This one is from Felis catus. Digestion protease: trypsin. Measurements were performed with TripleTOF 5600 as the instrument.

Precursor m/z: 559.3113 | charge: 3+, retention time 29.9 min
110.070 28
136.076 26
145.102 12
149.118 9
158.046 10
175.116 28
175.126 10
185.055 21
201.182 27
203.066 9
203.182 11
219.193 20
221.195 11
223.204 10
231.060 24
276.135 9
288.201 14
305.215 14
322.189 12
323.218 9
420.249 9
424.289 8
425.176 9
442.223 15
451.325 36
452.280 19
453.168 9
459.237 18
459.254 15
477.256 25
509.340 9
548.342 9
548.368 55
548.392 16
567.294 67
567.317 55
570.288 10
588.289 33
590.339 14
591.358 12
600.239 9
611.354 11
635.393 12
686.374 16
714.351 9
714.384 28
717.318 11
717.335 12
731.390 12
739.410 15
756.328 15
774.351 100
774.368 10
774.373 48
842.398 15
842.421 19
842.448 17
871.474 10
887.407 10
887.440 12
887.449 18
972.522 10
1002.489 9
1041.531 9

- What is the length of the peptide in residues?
  It has 9 residues.

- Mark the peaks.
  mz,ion
451.325,y1 +K[iTRAQ8plex]
548.368,y2 +P
635.393,y3 +S
452.280,b1 +[iTRAQ8plex]-F
567.317,b2 +D
714.384,b3 +F
842.448,b4 +Q
1041.531,b6 +AQ
424.289,a1
686.374,a3
305.215,whole tag

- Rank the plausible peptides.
  [iTRAQ8plex]-FDFQAQSPK[iTRAQ8plex]
Assignment confidence: 99%

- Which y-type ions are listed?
  y1, y2 and y3.

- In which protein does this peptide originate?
  Sorbin and SH3 domain containing 3 (SORBS3, A0ABI8A3M1), residues 499 to 507.

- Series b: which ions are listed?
  b1, b2, b3, b4 and b6.

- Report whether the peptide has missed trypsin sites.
  Zero.